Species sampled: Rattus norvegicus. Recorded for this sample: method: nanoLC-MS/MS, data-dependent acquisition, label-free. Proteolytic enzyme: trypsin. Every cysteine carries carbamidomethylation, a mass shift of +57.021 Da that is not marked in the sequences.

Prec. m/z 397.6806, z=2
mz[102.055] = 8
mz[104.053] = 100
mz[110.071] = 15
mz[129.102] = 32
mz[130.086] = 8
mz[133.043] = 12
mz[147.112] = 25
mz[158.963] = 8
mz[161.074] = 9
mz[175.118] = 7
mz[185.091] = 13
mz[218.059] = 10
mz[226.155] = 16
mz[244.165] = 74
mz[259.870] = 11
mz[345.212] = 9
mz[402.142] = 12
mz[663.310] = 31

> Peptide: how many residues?
Peptide length = 7 residues.

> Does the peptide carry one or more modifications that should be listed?
Nope.

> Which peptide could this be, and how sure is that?
MGCTTPK
Conf.: 98%

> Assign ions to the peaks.
104.05 is M immonium, 129.10 is y1-H2O, 130.09 is y1-NH3, 133.04 is C(cam) immonium, 147.11 is y1, 161.07 is a2, 218.06 is int(GC), 226.16 is y2-H2O, 244.17 is y2, 345.21 is y3, 663.31 is y6